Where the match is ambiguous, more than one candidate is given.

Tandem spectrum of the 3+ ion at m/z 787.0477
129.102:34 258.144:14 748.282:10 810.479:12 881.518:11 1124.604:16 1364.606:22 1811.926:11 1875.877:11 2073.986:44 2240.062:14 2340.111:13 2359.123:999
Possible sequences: {"[+57.0215]-VEDM[+15.9949]AELTC[+57.0215]LNEASVLHNLK": "30%", "VE[+57.0215]DM[+15.9949]AELTC[+57.0215]LNEASVLHNLK": "10%"}
Localization is not certain.
Observed mass: 2358.121 Da
Fragment annotation for the first candidate: 129.102 [a1] | 258.144 [a2] | 748.282 [b6] | 810.479 [y7] | 881.518 [y8] | 1124.604 [y10] | 1811.926 [y16] | 2073.986 [y18] | 2359.123 [parent]

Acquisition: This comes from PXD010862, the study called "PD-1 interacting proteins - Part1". Sample origin: Mus musculus. The protein sample was treated with trypsin for digestion. Instrument = Orbitrap Fusion Lumos. Charge deconvolution was applied to those fragments whose charge was readable.